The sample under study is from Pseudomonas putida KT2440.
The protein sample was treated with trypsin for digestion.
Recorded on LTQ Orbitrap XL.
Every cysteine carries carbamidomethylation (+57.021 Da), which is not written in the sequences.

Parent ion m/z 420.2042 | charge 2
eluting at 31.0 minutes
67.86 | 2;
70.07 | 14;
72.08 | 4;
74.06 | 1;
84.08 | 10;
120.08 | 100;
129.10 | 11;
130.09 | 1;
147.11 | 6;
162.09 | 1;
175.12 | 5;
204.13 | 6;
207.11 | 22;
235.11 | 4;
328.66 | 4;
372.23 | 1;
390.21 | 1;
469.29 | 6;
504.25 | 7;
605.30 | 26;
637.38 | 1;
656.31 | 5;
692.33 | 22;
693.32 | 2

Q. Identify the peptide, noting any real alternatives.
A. FSTNNTR, probability 0.99

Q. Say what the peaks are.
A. 74.06 is immonium T; 120.08 is immonium F; 175.12 is y1; 207.11 is a2; 235.11 is b2; 390.21 is y3; 504.25 is y4; 605.30 is y5; 692.33 is y6

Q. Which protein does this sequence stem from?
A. Tol-Pal system protein TolB (tolB, P0A173), residues 173 to 179.

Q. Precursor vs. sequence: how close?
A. Theoretical m/z = 420.2039, thus error = +0.6 ppm.

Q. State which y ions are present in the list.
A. y1, y3, y4, y5 and y6.